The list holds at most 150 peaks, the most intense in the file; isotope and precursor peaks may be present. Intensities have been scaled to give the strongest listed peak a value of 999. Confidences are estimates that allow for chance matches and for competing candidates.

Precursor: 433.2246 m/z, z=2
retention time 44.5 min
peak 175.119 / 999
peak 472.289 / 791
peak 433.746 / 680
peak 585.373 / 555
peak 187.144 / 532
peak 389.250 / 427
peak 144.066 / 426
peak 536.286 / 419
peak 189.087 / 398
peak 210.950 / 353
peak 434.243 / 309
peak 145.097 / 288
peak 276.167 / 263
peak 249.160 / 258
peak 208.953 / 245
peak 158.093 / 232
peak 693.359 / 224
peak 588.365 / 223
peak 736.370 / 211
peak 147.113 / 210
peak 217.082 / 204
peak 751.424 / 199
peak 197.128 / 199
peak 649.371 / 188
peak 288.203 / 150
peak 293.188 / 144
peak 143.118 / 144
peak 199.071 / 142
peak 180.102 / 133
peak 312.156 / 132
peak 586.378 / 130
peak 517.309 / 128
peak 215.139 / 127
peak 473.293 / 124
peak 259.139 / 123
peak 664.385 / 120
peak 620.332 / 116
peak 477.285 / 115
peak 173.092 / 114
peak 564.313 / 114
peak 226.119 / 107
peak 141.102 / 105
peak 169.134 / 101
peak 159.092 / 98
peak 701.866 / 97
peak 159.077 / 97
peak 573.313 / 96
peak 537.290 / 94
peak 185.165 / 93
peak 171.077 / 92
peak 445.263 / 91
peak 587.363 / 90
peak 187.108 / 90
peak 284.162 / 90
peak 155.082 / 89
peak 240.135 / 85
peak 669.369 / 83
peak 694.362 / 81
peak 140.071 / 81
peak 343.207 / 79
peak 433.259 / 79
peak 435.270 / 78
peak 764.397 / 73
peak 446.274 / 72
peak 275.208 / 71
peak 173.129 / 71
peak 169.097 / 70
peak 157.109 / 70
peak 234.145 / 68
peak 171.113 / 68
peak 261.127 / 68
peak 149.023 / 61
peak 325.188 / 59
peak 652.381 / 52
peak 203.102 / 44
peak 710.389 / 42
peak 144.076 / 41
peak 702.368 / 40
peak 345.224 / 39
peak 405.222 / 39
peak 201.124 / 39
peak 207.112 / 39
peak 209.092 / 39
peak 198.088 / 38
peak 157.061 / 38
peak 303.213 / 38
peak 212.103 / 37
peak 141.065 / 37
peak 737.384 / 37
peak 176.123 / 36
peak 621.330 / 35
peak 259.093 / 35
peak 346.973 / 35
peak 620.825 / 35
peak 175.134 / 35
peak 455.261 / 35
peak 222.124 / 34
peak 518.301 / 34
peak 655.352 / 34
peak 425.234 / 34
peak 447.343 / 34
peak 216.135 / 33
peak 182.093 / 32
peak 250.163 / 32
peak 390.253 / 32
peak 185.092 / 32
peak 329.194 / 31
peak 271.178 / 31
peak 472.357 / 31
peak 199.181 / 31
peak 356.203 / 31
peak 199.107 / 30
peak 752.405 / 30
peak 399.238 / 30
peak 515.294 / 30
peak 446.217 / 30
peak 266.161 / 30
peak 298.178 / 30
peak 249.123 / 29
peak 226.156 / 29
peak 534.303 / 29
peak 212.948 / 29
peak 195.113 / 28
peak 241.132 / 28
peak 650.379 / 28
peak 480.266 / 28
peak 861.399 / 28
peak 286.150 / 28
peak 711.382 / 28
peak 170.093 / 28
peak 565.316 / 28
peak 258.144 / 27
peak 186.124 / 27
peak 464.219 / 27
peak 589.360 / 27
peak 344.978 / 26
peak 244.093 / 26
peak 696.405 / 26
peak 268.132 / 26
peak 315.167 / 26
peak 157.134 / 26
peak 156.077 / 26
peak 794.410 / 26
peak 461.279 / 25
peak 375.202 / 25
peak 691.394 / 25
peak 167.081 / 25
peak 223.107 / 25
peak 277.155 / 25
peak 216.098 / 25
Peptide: TAEEFLR - good
Molecular formula: C38H60N10O13
Theoretical neutral mass: 864.4341 Da
Intensity explained: 16%
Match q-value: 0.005
Organism: Equus caballus
Observed mass: 864.435 Da
Stretches of unproven order: none
Marked peaks:
- a(2), 145.097
- b(2)-H2O, 155.082
- y(1)-H2O, 157.109
- y(1)-NH3, 158.093
- b(2), 173.092
- y(1), 175.119
- y(1) M+1, 176.123
- y(2)-NH3, 271.178
- y(2), 288.203
- y(3), 435.270
- y(4), 564.313
- y(4) M+1, 565.316
- y(5), 693.359
- y(5) M+1, 694.362
- y(6), 764.397

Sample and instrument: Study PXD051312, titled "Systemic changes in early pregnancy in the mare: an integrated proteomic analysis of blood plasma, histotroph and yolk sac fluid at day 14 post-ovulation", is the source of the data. In terms of species, the sample is from Equus caballus. The protease here was trypsin. Fragmentation mode: HCD.